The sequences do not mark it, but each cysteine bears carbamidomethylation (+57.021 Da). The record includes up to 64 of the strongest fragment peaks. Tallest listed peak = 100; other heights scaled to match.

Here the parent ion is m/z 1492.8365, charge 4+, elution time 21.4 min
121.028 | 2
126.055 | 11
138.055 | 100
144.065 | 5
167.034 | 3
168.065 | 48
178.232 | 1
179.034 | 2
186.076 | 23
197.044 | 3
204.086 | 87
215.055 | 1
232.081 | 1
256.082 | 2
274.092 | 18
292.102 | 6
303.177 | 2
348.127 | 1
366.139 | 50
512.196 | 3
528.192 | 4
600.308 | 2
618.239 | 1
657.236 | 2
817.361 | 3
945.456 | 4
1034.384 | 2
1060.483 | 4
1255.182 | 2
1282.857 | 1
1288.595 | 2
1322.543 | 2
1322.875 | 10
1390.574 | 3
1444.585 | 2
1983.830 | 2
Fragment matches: -
Match: no peptide assigned
Measured neutral mass: 5967.317 Da

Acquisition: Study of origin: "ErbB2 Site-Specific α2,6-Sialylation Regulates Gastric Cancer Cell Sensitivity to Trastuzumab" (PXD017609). Source species: Homo sapiens. Recorded for this sample: material: ErbB2 immunoprecipitate, gel band. Proteins were proteolysed with trypsin. Mass spectrometer Orbitrap Fusion, fragmentation HCD.